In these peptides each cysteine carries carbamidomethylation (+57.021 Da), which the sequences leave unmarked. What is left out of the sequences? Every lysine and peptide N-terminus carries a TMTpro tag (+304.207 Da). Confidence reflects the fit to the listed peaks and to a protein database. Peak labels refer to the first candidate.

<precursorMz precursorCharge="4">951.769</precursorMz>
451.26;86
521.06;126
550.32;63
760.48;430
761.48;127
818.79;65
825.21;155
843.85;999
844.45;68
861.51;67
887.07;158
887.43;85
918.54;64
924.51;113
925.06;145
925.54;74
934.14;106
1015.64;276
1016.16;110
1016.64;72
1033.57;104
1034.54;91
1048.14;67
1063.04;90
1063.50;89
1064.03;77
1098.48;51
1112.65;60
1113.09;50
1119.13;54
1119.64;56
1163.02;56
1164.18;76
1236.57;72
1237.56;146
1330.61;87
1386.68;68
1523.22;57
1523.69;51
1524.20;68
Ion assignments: 451.26: y1 +K, 550.32: y2 +V, 760.48: y4 +PL, 861.51: y5 +T, 918.54: y6 +G, 1033.57: y7 +N[Deamidated], 1063.04: b17(2+), 1098.48: b18(2+) +A, 1163.02: b19(2+) +E, 1236.57: b20(2+) +F, 1523.22: b25(2+), 844.45: y5-17, 761.48: y4 13C
Rank 1: LPAPVHICVSWESSSGIAEFWIN[Deamidated]GTPLVK
Assignment confidence: 85%
Molecular formula: C164[13C]14H273N37[15N]4O48S
Explained intensity: 28%
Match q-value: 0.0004
Protein match: Pentraxin family member (APCS, F7H1V9)
Location: 107-135
Observed mass: 3803.047 Da
Residues whose order the peaks leave open: L1-I17, W21-I22, P26-L27

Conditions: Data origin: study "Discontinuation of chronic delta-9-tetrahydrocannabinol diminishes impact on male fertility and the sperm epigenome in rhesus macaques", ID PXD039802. The material is from Macaca mulatta. Sample details: run type: fraction series; material: seminal fluid; mixed conditions: pre-THC, moderate THC, heavy THC and post-discontinuation samples plus pooled reference. Cleaved with trypsin. Instrument of acquisition: Orbitrap Fusion. Fragment masses are of low resolution, good to about 0.5 m/z.